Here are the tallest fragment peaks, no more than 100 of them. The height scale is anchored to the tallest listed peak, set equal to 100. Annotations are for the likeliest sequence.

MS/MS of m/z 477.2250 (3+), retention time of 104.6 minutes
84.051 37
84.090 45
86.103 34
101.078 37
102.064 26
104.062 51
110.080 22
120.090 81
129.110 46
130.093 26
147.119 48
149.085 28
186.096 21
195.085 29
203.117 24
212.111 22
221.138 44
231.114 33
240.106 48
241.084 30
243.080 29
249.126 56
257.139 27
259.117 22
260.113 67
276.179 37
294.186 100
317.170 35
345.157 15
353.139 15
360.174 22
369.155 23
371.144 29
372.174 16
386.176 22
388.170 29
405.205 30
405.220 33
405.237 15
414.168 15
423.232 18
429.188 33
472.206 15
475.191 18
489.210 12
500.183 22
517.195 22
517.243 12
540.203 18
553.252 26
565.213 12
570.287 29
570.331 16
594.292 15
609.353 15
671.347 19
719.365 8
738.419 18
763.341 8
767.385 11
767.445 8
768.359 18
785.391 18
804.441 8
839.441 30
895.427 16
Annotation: 294.186 y2, 423.232 y3, 212.111 y3(2+), 570.287 y4, 671.347 y5, 785.391 y6, 260.113 b2, 388.170 b3, 405.220 y3-H2O, 767.385 y6-H2O, 768.359 y6-NH3, 895.427 y7-H2O, 243.080 b2-NH3, 371.144 b3-NH3, 500.183 b4-NH3, 360.174 a3
Call: MQQEQNTFEFK (0.99)
Modifications: none | Calculated monoisotopic mass: 1428.6344 Da | Precursor mass error: +13.1 ppm | Bond coverage: 7 of 10 | Order not fixed by the main ion series: M1-Q2, E4-Q5, F10-K11

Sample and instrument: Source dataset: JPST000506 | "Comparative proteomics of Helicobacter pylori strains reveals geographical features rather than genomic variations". Recorded for this sample: organism: Helicobacter pylori. The peptides result from digestion with trypsin.